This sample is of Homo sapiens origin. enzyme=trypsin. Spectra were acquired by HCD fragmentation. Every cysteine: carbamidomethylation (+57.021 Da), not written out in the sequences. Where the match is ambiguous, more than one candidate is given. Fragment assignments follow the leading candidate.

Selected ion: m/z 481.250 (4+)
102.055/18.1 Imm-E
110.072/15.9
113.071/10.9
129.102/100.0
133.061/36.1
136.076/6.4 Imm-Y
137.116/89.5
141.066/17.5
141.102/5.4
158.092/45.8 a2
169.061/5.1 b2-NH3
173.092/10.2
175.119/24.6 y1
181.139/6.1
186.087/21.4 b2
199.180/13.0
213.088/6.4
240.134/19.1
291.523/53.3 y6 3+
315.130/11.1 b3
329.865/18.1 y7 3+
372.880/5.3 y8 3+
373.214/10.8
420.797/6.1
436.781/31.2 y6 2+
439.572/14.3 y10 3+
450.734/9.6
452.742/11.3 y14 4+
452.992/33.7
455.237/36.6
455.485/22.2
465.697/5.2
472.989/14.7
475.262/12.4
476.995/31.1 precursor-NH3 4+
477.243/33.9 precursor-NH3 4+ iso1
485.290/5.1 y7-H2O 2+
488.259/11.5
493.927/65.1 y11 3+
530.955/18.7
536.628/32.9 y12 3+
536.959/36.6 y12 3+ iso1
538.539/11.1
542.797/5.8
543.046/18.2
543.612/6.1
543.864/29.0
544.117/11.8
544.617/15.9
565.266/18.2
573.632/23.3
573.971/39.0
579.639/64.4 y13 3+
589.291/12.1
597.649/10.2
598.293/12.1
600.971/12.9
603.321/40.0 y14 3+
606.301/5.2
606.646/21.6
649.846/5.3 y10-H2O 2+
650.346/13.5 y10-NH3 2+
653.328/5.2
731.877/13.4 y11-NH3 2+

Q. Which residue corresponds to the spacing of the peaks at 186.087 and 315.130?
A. A difference of 129.043 is observed; it matches glutamate (E), residue mass 129.043.

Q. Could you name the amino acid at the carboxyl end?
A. Arginine, written R.

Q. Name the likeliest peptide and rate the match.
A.
* NAEKYAEEDRRKKER (90%)